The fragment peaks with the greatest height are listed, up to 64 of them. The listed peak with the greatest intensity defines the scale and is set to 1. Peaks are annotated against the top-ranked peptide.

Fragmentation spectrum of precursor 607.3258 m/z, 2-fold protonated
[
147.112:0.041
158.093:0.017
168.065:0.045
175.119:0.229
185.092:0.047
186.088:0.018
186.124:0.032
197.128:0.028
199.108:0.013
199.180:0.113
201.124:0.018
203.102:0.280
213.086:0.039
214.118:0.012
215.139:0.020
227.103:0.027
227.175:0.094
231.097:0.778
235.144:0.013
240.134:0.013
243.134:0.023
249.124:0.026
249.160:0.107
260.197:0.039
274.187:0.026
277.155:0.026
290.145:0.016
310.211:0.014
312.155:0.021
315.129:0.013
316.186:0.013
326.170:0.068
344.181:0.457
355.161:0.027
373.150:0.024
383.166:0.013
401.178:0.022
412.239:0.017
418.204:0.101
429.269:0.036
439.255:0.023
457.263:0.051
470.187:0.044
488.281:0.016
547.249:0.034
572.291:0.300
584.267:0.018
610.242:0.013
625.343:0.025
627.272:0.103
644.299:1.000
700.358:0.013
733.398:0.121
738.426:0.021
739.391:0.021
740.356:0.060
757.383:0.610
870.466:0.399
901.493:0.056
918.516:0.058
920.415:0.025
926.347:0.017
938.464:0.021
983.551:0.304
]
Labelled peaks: 175.119: y1 +R, 290.145: y2 +D, 418.204: y3 +Q, 547.249: y4 +E, 644.299: y5 +P, 757.383: y6 +L, 870.466: y7 +I, 983.551: y8 +L, 231.097: b2 +TE, 344.181: b3 +L, 457.263: b4 +I, 158.093: y1-NH3, 401.178: y3-NH3, 627.272: y5-NH3, 740.356: y6-NH3, 213.086: b2-H2O, 326.170: b3-H2O, 439.255: b4-H2O, 203.102: a2, 316.186: a3, 429.269: a4, 199.108: internal PE-CO, 199.180: internal LI-CO, 215.139: internal EL-CO, 227.103: internal PE, 227.175: internal LI, 243.134: internal EL, 355.161: internal PEQ, 470.187: internal PEQD
Candidate peptides:
  TELILPEQDR, 99%
Modified residues: none | Formula: C52H88N14O19 | Precursor mass error: +1.7 ppm | Bonds covered: 8 of 9 | Neutral mass: 1212.637 Da | Order not shown by the fragments: T1-E2

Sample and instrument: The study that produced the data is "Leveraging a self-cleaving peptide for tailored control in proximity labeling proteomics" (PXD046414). Sample source (organism): Homo sapiens. Experimental condition: material: cells; extract: streptavidin pull-down of biotinylated proteins. Enzyme used for proteolysis: trypsin. Data acquired on Q Exactive HF. Processing: isotope clusters collapsed and converted to charge 1; other peaks left as measured.